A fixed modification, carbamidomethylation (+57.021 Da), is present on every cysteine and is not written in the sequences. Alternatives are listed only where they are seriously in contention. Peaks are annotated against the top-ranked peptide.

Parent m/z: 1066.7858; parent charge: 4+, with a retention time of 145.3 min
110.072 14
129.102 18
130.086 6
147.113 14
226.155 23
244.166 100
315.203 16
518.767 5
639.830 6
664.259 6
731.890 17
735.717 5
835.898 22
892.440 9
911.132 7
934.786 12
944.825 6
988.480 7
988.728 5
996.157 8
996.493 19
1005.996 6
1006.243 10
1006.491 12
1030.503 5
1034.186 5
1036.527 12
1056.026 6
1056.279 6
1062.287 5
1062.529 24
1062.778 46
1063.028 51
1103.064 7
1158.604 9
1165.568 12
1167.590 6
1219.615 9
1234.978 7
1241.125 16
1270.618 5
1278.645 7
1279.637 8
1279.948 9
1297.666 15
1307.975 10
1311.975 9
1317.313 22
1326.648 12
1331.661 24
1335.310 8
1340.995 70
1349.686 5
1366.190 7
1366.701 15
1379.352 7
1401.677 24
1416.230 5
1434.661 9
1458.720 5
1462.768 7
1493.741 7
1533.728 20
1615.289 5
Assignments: 147.113 (y1 +K) | 244.166 (y2 +P) | 315.203 (y3 +A) | 1036.527 (y8) | 518.767 (y8++) | 1165.568 (y9 +E) | 1278.645 (y10 +L) | 639.830 (y10++) | 1349.686 (y11 +A) | 1462.768 (y12 +I) | 731.890 (y12++) | 1103.064 (y17++) | 735.717 (y17+++) | 1167.590 (y18++ +E) | 1241.125 (y19++ +F) | 1297.666 (y20++ +L) | 1366.190 (y21++ +H) | 911.132 (y21+++) | 664.259 (b6) | 1434.661 (b13) | 1533.728 (b14 +V) | 835.898 (b15++ +H) | 892.440 (b16++ +L) | 1030.503 (b18++ +FE) | 1401.677 (b23++) | 934.786 (b23+++) | 1493.741 (b25++ +IA) | 996.157 (b25+++) | 1317.313 (b32+++) | 1340.995 (b33+++ +A) | 129.102 (y1-H2O) | 130.086 (y1-NH3) | 226.155 (y2-H2O) | 1062.287 (precursor-H2O++++) | 1062.529 (precursor-NH3++++) | 110.072 (immonium H) | 996.493 (b25+++ iso1) | 1062.778 (precursor-NH3++++ iso1) | 1063.028 (precursor-NH3++++ iso2) | 1279.637 (y10 iso1) | 1366.701 (y21++ iso1)
Sequence: [Gln->pyro-Glu]-QYSSNTQQGRTSIVHLFEWRWVDIALECERYLAPK
ID confidence: 0.90
Formula: C192H287N53O56S
Calculated mass: 4263.0960 Da
Precursor error: +4.2 ppm
Share of listed intensity explained: 79%
Precursor neutral mass: 4263.114 Da
Residues the ladder does not order: Q1-T6, Q7-I13, W19-D23, C28-L32

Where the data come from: In terms of species, the sample is from Homo sapiens. Fragmentation used: HCD.